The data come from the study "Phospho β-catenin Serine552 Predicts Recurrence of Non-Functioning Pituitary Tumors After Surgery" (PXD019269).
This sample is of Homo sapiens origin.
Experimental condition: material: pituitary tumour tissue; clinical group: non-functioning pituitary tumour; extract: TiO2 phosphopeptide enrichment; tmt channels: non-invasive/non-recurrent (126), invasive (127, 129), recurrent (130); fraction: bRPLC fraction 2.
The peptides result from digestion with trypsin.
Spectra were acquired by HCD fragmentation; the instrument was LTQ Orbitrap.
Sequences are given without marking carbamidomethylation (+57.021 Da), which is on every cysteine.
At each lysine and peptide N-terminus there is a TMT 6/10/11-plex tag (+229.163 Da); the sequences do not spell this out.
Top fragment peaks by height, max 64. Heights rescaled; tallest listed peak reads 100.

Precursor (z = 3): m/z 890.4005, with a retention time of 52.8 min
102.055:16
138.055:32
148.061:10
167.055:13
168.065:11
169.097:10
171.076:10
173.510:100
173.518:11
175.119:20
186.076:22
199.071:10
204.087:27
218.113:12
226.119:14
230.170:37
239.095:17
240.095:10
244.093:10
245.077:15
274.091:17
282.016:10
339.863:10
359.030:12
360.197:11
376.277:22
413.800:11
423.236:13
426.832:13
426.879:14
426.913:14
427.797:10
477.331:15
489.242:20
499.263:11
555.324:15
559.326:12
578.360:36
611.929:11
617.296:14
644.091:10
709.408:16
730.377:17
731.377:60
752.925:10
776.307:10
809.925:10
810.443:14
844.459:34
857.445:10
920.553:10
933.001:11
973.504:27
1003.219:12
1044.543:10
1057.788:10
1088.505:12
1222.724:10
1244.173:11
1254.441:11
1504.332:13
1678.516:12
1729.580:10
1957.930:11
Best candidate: ETVGDLEAM(ox)NEM(ox)NDELQENAR - very strong
Modified residues: oxidation on M9 and oxidation on M12; Chemical formula: C103[13C]4H174N29[15N]O45S2; Mass error: +0.1 ppm; Species: Homo sapiens
Fragment assignments:
immonium E	102.055
y1	175.119
whole tag	230.170
y3	360.197
y4	489.242
b3	559.326
y5	617.296
y6	730.377
b5	731.377
b6	844.459
b7	973.504
b8	1044.543
y9	1088.505